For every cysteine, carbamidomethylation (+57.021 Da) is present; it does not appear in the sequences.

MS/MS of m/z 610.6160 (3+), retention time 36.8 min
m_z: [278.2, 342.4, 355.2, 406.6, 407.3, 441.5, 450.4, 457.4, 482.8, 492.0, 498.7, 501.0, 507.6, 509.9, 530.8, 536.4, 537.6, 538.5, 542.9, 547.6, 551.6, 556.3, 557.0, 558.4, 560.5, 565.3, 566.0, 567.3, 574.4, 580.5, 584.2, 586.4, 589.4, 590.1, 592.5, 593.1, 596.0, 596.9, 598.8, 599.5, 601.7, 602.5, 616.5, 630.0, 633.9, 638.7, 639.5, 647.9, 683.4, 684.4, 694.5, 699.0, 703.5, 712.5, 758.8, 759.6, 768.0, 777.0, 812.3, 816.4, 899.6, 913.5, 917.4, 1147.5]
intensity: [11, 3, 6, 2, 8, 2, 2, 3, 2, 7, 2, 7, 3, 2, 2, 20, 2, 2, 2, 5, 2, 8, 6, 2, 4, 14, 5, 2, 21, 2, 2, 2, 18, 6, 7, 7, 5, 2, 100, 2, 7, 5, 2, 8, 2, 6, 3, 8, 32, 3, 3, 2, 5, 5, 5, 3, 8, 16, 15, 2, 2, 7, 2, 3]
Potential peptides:
  VSHQGYGSTTEFEEPR(+6): 99%
Mods: a heavy SILAC label on R16
Calculated monoisotopic mass: 1828.8323 Da
Intensity explained: 36%
Bond coverage: 7 of 15
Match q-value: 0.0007
Precursor neutral mass: 1828.826 Da
Order not shown by the fragments: V1-S8, P15-R16
Fragment ions:
- y5, 683.4
- b11(2+), 574.4
- y4, 536.4
- b14(2+), 777.0
- y6, 812.3
- b11-H2O(2+), 565.3
- y2, 278.2
- b12(2+), 647.9
- y3, 407.3
- y7, 913.5
- y5 isotope, 684.4
- b11, 1147.5
- b8, 816.4
- b9, 917.4
- b10(2+), 509.9
- y4 isotope, 537.6

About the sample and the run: The sample comes from Mus musculus. Sample conditions: strain: TtT/GF; material: cultured cells; silac mix: vehicle (light) and TGFβ (heavy); fraction: fraction 5. Proteins were cut into peptides with trypsin. Data were collected on LTQ Orbitrap. Fragments were measured at unit resolution, so match them within 0.5 m/z.